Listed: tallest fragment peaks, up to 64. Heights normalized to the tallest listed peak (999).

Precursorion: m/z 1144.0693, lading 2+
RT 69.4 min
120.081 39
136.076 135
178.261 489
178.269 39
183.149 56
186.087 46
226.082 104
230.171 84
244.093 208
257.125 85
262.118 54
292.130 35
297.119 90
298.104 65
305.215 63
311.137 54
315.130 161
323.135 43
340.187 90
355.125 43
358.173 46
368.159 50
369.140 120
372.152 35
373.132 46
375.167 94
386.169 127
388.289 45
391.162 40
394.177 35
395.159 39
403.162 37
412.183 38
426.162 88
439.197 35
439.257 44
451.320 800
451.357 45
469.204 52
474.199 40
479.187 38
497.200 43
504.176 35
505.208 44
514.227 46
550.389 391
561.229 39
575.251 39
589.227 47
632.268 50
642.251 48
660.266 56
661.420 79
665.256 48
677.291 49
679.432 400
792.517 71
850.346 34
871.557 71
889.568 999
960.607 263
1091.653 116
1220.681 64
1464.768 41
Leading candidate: AANEAGYFNEEMAPIEVK[TMTpro], probability 99%
Modifications: a TMTpro tag on K18 | Precursor error: +3.4 ppm | Protein: 3-ketoacyl-CoA thiolase, mitochondrial (Acaa2, Q8BWT1) | Protein's organism: Mus musculus | Residues whose order the peaks leave open: A1-N3, A5-G6, F8-E10
What each peak is: {"120.08": "F immonium", "136.08": "Y immonium", "186.09": "int. AN", "226.08": "int. NE-H2O", "244.09": "int. NE", "257.13": "b3", "262.12": "int. FN", "292.13": "int. AGY", "297.12": "int. ANE-H2O", "305.22": "tag ion", "311.14": "int. YF", "315.13": "int. ANE", "340.19": "int. PIE", "358.17": "a4", "368.16": "b4-H2O", "369.14": "b4-NH3", "372.15": "int. NEAG", "386.17": "b4", "391.16": "int. FNE", "439.20": "b5-H2O", "439.26": "int. PIEV", "451.32": "y1", "497.20": "b6-NH3", "504.18": "int. NEEM", "514.23": "b6", "550.39": "y2", "660.27": "b7-NH3", "661.42": "y3-H2O", "677.29": "b7", "679.43": "y3", "792.52": "y4", "871.56": "y5-H2O", "889.57": "y5", "960.61": "y6", "1091.65": "y7", "1220.68": "y8"}

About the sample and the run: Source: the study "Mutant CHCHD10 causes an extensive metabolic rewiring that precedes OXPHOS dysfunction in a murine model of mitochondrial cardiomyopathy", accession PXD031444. Organism of origin: Mus musculus. Experimental condition: material: heart. The digest was prepared with trypsin. Instrument and fragmentation method: Orbitrap Fusion Lumos, HCD.